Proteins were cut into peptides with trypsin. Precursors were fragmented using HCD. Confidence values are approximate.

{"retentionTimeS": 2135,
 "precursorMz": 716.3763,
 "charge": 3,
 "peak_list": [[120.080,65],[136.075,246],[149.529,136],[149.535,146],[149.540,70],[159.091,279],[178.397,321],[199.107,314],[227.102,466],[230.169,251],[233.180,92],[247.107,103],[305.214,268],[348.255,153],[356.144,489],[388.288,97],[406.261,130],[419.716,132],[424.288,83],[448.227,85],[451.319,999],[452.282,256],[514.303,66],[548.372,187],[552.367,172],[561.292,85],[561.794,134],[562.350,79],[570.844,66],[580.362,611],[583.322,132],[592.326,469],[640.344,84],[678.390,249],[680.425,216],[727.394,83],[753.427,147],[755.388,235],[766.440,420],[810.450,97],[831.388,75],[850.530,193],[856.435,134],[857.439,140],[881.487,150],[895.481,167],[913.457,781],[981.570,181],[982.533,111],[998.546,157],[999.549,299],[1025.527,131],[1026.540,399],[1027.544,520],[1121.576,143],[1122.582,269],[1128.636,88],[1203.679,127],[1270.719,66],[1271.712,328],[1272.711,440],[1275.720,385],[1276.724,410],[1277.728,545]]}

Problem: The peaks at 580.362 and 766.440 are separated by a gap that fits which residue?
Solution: The two peaks differ by 186.078; this matches tryptophan (W), residue mass 186.079.

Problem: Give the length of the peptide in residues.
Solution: 13 residues.

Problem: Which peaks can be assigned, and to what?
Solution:
451.319 → y1
913.457 → b6
580.362 → y2
356.144 → int PEE
592.326 → b3
766.440 → y3
1026.540 → b7
159.091 → immonium W
305.214 → tag ion
136.075 → immonium Y
755.388 → b4
895.481 → y4
998.546 → a7
1121.576 → y6
857.439 → b5 isotope
856.435 → b5
406.261 → b1
561.292 → y6++
727.394 → a4
562.350 → y2-H2O

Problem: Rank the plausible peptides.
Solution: [+304.2071]-TGEYTGLPEEWEK[+304.2071] (0.99)

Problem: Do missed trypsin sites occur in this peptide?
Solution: It has none.